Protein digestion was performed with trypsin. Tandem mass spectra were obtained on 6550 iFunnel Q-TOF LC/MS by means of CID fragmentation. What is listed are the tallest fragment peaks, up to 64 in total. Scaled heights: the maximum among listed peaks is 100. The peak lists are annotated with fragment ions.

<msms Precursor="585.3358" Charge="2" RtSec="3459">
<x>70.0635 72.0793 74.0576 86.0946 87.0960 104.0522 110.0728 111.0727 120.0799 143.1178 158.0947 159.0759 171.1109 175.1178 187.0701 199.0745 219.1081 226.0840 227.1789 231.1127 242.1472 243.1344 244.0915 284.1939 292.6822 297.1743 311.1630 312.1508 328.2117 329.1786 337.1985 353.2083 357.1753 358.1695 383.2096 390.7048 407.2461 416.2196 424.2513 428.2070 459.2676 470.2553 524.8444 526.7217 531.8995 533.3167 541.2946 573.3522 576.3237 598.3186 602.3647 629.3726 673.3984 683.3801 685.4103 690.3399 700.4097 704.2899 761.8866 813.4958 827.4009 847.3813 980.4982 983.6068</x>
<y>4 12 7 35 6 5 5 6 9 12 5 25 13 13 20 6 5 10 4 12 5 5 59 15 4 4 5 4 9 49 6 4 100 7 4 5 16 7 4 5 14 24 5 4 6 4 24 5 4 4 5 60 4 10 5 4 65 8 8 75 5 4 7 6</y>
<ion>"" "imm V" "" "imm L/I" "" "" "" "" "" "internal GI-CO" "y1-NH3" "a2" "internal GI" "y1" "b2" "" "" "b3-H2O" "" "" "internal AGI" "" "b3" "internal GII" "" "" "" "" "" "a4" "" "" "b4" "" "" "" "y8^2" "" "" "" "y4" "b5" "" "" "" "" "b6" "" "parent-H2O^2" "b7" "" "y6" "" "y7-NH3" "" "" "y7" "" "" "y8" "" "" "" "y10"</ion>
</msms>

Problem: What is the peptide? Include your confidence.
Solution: DAGIIAGLNVAR
P(correct): 99%
Also possible: -

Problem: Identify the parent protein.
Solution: Luminal-binding protein 5 (L484_007819, W9RWI9, Morus notabilis), residues 193 to 204.

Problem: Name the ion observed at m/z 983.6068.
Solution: The peak at m/z 983.6068 belongs to y10, i.e. the last 10 residues (GIIAGLNVAR), charge 1+.